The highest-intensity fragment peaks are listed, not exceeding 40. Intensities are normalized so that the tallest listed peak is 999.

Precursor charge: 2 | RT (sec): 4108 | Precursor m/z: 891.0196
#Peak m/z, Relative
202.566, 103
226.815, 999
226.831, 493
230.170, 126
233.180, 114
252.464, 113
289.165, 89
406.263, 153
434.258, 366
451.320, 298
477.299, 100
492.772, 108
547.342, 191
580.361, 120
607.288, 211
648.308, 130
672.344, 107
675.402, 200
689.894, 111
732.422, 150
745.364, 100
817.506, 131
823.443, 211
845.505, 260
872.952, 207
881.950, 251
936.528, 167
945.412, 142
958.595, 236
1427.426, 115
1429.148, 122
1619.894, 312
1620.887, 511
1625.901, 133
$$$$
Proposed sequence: [TMTpro]-EIQGLINEEK[TMTpro]
ID confidence: 99%
Runners-up: none close
Formula: C66[13C]14H135N15[15N]4O25
Calculated mass: 1780.0228 Da
Mass error: +1.1 ppm
Share of listed intensity explained: 35%
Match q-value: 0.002
Source protein: Uncharacterized protein (Bd1473, Q6MMZ6)
Position in protein: 97-106
Precursor neutral mass: 1780.025 Da
Identified fragments:
406.263 → a1
434.258 → b1
451.320 → y1
547.342 → b2
580.361 → y2
675.402 → b3
732.422 → b4
817.506 → a5
823.443 → y4
845.505 → b5
936.528 → y5
958.595 → b6

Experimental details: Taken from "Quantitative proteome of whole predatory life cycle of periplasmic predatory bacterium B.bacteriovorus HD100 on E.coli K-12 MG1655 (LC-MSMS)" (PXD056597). The specimen is from Bdellovibrio bacteriovorus HD100. The sample: strain: HD100 and K-12 MG1655; material: cell pellet; genotype: wild type; medium: Ca/HEPES buffer. Protein cleavage by trypsin. Analysis was carried out on Orbitrap Fusion Lumos.